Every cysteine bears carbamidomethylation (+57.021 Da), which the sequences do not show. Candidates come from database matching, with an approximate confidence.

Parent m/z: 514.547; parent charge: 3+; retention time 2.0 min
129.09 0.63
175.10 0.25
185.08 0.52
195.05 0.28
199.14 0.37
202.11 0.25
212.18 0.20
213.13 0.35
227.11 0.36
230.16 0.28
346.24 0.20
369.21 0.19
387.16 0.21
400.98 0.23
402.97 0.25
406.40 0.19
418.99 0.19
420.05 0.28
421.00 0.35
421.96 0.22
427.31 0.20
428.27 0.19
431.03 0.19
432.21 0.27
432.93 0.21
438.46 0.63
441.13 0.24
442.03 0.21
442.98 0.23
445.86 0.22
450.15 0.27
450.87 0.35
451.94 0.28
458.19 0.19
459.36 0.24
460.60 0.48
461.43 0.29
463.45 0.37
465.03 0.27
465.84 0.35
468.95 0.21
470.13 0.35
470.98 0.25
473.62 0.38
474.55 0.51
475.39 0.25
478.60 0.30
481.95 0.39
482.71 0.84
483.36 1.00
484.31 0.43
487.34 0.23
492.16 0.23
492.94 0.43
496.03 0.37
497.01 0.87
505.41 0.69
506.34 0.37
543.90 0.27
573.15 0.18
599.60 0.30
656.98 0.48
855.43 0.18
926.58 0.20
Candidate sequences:
  DNPECADQEHQAK: 99%
PTMs: only the fixed ones | Elemental formula: C60H92N20O26S | Monoisotopic mass: 1540.6212 Da | Matched intensity: 23% | Source protein: Phosphoribosylformylglycinamidine synthase (purL, Q8XA46) | Location: 997-1009 | Precursor neutral mass: 1540.619 Da | Order not shown by the fragments: D1-N2, P3-E4, D7-Q8, Q11-K13
Fragment annotation:
y1-H2O 129.09
a2 202.11
b2 230.16
y3 346.24
y11(3+) 438.46
b8(2+) 465.84
y4 483.36
y4 iso1 484.31
y9(2+) 543.90
y11(2+) 656.98
y7 855.43
y8 926.58

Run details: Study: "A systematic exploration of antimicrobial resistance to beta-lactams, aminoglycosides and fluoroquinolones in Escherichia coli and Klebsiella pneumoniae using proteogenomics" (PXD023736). The sample is from Escherichia coli. Sample details: material: cell pellet; medium: Mueller-Hinton II broth; time: overnight culture. The enzyme used for digestion was trypsin. MS2 spectra: HCD, acquired on Orbitrap Fusion Lumos. Fragment tolerance: 0.5 m/z.